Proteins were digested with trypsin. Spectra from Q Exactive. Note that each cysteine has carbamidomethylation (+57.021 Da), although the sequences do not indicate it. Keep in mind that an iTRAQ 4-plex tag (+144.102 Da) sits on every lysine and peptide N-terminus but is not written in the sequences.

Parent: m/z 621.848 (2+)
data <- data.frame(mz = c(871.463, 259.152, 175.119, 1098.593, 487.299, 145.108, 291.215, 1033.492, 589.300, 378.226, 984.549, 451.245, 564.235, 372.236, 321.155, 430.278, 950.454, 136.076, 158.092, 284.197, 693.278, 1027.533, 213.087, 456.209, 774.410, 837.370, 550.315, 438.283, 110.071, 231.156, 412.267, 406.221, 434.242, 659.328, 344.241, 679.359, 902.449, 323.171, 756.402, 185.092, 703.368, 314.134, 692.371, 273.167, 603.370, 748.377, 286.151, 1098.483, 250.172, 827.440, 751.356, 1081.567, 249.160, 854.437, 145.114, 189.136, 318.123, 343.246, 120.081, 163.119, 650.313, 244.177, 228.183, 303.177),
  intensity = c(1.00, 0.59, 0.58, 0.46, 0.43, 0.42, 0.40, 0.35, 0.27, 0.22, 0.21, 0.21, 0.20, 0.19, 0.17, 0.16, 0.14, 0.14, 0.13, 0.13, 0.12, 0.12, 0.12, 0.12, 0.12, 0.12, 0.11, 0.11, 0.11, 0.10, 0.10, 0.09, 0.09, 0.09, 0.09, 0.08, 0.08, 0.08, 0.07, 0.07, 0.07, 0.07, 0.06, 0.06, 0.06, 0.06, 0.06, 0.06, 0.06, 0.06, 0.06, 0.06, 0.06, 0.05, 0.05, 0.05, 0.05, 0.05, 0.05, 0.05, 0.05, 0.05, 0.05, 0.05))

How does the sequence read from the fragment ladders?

The 2+ precursor ion, m/z 621.848, has neutral mass 1241.681 Da.

Beginning at water plus a proton (19.018), read the y ions from the C-terminus:
y1 175.119: +156.101 = R
y2 303.177: +128.058 = Q
y4 487.299: +184.122 = a mass that would fit A + L/I
y6 703.368: +216.069 = a mass that would fit D + T, or E + S
y7 774.410: +71.042 = A
y8 871.463: +97.053 = P
y9 984.549: +113.086 = L/I
End of the y ladder to MH+: 258.14 = N with the terminal +144.10

b ions in order from the N-terminus, measured from a proton (1.007):
b1 259.152: +258.145 = N with the terminal +144.10
b2 372.236: +113.084 = L/I
b 756.402: +384.166 = a gap that this step does not resolve
b 827.440: +71.038 = A
From the final b ion to the full peptide (MH+, water subtracted): 397.24 = a gap that this step does not resolve

Joining the ladders at b 827.440 and y 303.177: 113.08 = L/I

Together the steps give NLPA[216.069]ALQR, with each open stretch written as its mass. Mass does not tell L from I, so L stands for either.

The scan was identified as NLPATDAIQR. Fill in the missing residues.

216.069 Da is TD, whose residues add up to 216.075.
Calculated mass 1241.685 Da; observed 1241.681 Da.

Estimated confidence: near certain
Assigned peaks: 175.119 y1, 303.177 y2, 487.299 y4, 703.368 y6, 774.410 y7, 871.463 y8, 984.549 y9, 259.152 b1, 372.236 b2, 756.402 b6, 827.440 b7, 158.092 y1-NH3, 286.151 y2-NH3, 854.437 y8-NH3, 231.156 a1, 344.241 a2, 456.209 int(PATDA), 145.108 tag ion